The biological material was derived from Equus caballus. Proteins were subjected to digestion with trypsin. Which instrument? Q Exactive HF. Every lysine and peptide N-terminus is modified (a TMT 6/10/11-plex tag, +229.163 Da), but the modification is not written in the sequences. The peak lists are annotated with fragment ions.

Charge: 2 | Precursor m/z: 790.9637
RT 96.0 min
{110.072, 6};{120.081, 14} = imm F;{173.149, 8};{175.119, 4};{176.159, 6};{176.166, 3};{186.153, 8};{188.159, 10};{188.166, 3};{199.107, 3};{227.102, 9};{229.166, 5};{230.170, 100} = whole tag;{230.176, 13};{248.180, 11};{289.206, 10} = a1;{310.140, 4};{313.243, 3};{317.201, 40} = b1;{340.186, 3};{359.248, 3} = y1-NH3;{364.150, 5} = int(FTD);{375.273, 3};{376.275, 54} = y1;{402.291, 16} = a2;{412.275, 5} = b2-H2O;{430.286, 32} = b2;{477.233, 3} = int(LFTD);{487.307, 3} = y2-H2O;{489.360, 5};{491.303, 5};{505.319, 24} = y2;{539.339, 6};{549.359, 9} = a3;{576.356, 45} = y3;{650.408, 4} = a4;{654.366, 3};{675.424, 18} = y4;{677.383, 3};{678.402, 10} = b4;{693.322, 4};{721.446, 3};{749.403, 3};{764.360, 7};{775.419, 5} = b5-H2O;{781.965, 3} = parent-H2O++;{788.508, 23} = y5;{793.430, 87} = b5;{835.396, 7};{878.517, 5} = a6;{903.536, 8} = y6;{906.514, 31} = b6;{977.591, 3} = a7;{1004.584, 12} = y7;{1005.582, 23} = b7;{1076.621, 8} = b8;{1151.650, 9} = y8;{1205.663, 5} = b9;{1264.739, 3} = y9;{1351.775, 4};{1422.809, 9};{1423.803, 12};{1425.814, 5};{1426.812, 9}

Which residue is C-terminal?
Lysine, written K.

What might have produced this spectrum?
SLFTDLVAEK
P(correct): 99%

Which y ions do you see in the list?
y1, y2, y3, y4, y5, y6, y7, y8 and y9.

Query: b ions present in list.
b1, b2, b4, b5, b6, b7, b8 and b9.

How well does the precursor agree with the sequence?
Computed m/z 790.9686, giving -6.2 ppm error.